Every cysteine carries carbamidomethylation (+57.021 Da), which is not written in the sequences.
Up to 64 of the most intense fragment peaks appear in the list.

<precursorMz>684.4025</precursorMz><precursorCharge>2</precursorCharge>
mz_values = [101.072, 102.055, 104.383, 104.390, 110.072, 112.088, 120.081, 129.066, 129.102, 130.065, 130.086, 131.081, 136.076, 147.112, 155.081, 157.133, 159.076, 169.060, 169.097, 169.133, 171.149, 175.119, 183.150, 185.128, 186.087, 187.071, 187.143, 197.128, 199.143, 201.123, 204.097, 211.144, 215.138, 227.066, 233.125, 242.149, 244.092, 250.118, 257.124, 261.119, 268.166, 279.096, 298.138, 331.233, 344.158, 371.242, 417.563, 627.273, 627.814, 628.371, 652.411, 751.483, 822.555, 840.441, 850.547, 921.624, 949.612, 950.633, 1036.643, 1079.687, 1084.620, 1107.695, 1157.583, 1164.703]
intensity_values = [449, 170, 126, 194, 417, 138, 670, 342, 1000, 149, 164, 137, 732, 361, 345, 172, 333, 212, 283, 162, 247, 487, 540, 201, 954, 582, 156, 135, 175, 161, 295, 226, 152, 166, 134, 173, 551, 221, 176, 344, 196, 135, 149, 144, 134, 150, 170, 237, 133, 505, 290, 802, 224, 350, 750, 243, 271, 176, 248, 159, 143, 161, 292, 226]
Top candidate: TLRPALVVVSAGQG
Estimated confidence: 0.99
Elemental formula: C60H106N18O18
Monoisotopic mass: 1366.7932 Da
Bonds covered: 9 of 13
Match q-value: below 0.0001
Source protein: Protein GrpE (grpE, Q7WGI2)
Residues: 171-184
Protein's organism: Bordetella bronchiseptica
Observed mass: 1366.790 Da
Peaks accounted for:
101.072  Q immonium
112.088  R-NH3 immonium
186.087  y2-H2O
187.071  y2-NH3
187.143  a2
197.128  b2-H2O
204.097  y2
215.138  b2
244.092  y3-NH3
257.124  int AGQ
261.119  y3
344.158  int SAGQ
371.242  b3
652.411  b6
751.483  b7
822.555  a8
850.547  b8
921.624  a9
949.612  b9
1036.643  b10
1079.687  a11
1107.695  b11
1164.703  b12

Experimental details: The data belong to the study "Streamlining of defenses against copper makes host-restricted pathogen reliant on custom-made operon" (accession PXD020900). Organism of origin: Bordetella bronchiseptica. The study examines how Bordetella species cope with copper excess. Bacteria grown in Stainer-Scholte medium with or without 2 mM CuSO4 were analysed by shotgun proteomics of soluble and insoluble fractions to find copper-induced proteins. Conditions of this sample: material: cells; medium: Stainer-Scholte medium. Proteolytic enzyme: trypsin. Instrument: Q Exactive.